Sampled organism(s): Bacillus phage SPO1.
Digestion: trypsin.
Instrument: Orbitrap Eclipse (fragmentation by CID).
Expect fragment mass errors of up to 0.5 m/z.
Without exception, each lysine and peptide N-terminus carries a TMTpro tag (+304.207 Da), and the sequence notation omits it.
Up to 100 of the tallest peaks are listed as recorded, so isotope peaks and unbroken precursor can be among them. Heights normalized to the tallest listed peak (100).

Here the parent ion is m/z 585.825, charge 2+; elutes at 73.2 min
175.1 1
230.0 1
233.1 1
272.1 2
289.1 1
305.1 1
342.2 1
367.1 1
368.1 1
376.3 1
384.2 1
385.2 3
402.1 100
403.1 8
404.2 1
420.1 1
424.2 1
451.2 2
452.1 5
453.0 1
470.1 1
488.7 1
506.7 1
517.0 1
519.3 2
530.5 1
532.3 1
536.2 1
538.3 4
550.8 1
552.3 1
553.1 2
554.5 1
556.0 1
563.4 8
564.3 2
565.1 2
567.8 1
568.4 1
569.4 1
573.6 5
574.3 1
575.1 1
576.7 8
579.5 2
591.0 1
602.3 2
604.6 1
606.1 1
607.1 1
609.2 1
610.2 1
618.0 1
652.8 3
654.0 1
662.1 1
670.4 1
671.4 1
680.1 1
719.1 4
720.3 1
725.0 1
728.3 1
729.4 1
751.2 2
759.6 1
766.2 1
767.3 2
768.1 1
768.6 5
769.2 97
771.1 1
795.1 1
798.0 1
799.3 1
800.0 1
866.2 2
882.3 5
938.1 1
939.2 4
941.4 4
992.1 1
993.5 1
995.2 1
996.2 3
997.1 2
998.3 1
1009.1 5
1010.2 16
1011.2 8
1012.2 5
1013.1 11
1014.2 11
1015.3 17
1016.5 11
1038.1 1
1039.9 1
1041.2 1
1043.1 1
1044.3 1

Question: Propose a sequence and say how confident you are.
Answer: FTTDIGGR - 0.99

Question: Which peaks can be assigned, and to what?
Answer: y4 (402.1); y4 M+1 (403.1); b1 (452.1); b1 M+1 (453.0); b2 (553.1); precursor-H2O(2+) (576.7); y7 (719.1); y7 M+1 (720.3); b4-H2O (751.2); b4 (769.2); b5 (882.3); b6 (939.2)

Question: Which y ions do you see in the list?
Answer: y4 and y7.

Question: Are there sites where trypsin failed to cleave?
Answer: No missed sites.